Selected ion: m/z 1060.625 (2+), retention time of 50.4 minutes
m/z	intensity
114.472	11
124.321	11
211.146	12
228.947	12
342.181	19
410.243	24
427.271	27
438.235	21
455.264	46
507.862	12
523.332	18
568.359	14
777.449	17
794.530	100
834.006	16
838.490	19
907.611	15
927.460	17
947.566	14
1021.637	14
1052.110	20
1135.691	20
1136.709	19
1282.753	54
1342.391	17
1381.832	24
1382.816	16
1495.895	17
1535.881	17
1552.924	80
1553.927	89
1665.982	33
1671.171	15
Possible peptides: {"AGVNLLGNVFNNIPRPLLAK": "99%"}
Modified residues: none
Molecular formula: C97H162N28O25
Calculated monoisotopic mass: 2119.2266 Da
Explained intensity: 75%
Protein: DRTGG domain-containing protein (SAMN02745219_01242, A0A1M6EMC6)
Position in protein: 158-177
Neutral mass: 2119.235 Da
Order not shown by the fragments: A1-N4, P14-K20
Fragment annotation: 794.530 y7+ | 907.611 y8+ | 1021.637 y9+ | 1135.691 y10+ | 568.359 y10++ | 1282.753 y11+ | 1381.832 y12+ | 1495.895 y13+ | 1552.924 y14+ | 1665.982 y15+ | 342.181 b4+ | 455.264 b5+ | 838.490 b9+ | 1535.881 y14-NH3+ | 438.235 b5-NH3+ | 427.271 a5+ | 1052.110 prec-NH3++ | 211.146 internal IP | 1553.927 y14+ 13C

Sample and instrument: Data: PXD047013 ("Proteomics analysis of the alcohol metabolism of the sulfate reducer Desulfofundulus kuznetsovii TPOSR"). Sampled organism(s): Desulfofundulus sp. TPOSR. Experimental condition: strain: TPOSR (DSM 110707); genome: GCF_011393055.1; material: cells; treatment: lactate (20 mM) as electron donor; time: mid-exponential phase. Enzymatic digestion was performed using trypsin. Spectra were acquired by HCD fragmentation; the instrument was Orbitrap Exploris 480.